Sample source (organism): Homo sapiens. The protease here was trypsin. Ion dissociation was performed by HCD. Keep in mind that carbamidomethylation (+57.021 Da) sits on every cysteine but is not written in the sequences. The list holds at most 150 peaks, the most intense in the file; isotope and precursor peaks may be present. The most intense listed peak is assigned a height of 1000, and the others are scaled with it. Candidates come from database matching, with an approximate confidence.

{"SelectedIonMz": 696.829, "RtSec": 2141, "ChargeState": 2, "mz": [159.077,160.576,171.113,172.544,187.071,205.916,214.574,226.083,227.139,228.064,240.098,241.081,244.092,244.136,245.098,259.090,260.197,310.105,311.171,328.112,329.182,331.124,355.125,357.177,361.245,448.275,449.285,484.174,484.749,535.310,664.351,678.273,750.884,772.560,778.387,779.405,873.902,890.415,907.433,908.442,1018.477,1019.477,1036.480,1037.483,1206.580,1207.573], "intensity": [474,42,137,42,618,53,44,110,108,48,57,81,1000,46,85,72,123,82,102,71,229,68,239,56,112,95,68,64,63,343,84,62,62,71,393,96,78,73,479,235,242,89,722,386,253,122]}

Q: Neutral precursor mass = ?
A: From (m/z − 1.00728) × 2 we get 1391.643 Da.

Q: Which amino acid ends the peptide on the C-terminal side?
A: K (lysine).

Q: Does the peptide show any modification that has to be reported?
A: Yes. Mods: deamidation on Q5.

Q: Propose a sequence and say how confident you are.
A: GEGLQ[Deamidated]ENESSTLK, near certain

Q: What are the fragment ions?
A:
244.092	b3
1036.480	y9
187.071	b2
907.433	y8
159.077	a2
778.387	y7
1037.483	y9 isotope
535.310	y5
1206.580	y11
1018.477	y9-H2O
908.442	y8 isotope
329.182	a4
171.113	internal-GL
260.197	y2
1207.573	y11 isotope
361.245	y3
226.083	b3-H2O
448.275	y4
1019.477	y9-H2O isotope
245.098	b3 isotope
664.351	y6
241.081	internal-Q[Deamidated]E-H2O
890.415	y8-NH3
259.090	internal-Q[Deamidated]E
331.124	internal-NES
357.177	b4

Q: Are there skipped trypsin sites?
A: The peptide contains none.

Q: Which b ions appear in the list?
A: b2, b3 and b4.